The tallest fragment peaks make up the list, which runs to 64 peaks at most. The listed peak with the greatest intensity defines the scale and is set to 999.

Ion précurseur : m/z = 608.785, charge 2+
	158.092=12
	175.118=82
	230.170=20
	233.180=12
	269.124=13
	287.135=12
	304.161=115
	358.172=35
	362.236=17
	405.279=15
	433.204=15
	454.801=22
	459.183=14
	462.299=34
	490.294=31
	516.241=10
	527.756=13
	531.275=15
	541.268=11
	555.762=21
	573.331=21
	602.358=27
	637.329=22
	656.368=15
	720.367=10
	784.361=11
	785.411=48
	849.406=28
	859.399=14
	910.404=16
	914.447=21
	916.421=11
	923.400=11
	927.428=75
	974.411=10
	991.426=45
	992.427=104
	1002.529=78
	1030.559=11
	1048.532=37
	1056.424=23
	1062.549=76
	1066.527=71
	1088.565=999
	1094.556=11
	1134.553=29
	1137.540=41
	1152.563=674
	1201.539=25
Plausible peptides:
- (tmtpro)-GQM(ox)M(ox)EER [high]
Monoisotopic mass: 1215.5548 Da
Matched intensity: 14%
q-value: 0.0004
Protein's organism: Mus musculus
Precursor neutral mass: 1215.555 Da
Annotated peaks: 158.092 y1-NH3, 175.118 y1, 287.135 y2-NH3, 304.161 y2, 362.236 b1, 433.204 y3, 462.299 a2, 490.294 b2, 516.241 y4-CH4SO, 573.331 b3-CH4SO, 637.329 b3, 720.367 b4-CH4SO, 784.361 b4, 849.406 b5-CH4SO

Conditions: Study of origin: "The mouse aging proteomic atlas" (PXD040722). The sample under study is from Mus musculus. Experimental condition: strain: C57BL/6J; genotype: wild type; mixed in run: ages 6, 15, 24 and 30 months. Peptides were generated by digestion with trypsin. The mass spectrometer was Orbitrap Fusion Lumos.